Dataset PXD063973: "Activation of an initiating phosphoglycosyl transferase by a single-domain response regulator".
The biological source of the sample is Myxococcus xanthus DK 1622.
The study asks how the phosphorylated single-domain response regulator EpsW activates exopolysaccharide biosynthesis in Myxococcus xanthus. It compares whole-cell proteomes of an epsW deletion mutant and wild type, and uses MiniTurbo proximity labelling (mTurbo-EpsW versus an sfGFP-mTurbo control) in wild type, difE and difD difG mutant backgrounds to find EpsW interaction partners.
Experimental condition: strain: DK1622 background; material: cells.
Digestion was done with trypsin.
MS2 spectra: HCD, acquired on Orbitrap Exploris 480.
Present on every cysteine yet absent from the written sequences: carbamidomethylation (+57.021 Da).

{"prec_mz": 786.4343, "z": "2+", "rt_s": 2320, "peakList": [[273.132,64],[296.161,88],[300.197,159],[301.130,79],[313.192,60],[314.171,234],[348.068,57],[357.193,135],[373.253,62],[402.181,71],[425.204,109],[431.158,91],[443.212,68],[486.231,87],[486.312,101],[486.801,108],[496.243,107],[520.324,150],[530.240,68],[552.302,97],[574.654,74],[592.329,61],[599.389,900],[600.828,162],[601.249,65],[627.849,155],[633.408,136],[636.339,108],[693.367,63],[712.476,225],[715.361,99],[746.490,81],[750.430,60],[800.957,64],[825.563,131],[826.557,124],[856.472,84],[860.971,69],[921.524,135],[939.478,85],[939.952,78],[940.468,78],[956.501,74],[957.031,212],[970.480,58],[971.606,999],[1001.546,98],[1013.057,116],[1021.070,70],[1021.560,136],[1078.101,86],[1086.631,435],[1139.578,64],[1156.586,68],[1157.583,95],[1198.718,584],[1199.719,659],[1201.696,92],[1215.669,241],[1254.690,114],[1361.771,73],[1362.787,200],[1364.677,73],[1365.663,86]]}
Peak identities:
357.193 b3
373.253 y3
431.158 internal-WED
486.231 b4
486.312 y8^2
520.324 y4
633.408 y5
746.490 y6
971.606 y8
1086.631 y9
1215.669 y10
Putative peptide: LGWEDPQLIFVVR
How sure: confident
Elemental formula: C75H114N18O19; Monoisotopic mass: 1570.8508 Da; Precursor mass error: +2.1 ppm; Intensity explained: 26%; Cleavages seen: 7 of 12; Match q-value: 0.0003; Measured neutral mass: 1570.854 Da
Probable second peptide in the scan: EALEALQTHYPEFLLPTIIR [z=3] - b3 314.171, b4 443.212, y5 599.389, y6 712.476, y10 1198.718